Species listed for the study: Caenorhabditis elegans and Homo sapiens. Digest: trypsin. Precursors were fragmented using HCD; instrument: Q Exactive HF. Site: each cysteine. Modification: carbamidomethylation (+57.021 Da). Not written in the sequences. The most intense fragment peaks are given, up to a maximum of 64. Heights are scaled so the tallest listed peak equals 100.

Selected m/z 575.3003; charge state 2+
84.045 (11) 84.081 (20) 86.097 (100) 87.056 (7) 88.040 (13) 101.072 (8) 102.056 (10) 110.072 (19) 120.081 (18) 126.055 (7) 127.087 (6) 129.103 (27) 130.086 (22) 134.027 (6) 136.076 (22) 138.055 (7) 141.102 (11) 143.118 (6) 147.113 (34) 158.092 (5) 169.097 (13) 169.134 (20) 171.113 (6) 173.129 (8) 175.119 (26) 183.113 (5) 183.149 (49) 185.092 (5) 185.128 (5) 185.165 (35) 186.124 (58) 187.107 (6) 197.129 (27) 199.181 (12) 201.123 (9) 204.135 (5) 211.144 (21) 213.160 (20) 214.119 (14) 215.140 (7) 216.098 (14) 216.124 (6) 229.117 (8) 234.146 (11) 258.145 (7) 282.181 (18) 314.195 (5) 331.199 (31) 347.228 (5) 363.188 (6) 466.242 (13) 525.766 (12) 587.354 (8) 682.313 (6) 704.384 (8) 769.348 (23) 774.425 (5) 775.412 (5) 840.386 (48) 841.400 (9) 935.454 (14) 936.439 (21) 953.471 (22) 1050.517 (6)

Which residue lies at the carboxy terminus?
Arginine [R].

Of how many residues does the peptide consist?
Number of residues: 11.

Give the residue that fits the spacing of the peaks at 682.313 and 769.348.
Difference 87.035, in line with serine (S) (residue mass 87.032).

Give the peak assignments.
- L/I immonium, 86.097
- D immonium, 88.040
- F immonium, 120.081
- y(1)-NH3, 158.092
- a(2), 169.134
- y(1), 175.119
- b(2), 197.129
- internal PIA, 282.181
- y(4), 466.242
- y(10)++, 525.766
- y(6), 682.313
- y(7), 769.348
- y(8), 840.386
- y(9)-H2O, 935.454
- y(9)-NH3, 936.439
- y(9), 953.471
- y(10), 1050.517

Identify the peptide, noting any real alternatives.
#1 VPIASTDFSGR 0.99

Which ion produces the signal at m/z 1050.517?
The ion y(10) accounts for m/z 1050.517: the last 10 residues (PIASTDFSGR), charge 1+.

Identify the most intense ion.
The peak at m/z 86.097 is the ion L/I immonium, which here means the immonium ion of leucine or isoleucine.

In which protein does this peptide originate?
Putative glucosylceramidase 1 (gba-1, O16580, Caenorhabditis elegans), residues 141 to 151.

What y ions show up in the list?
y1, y4, y6, y7, y8, y9 and y10.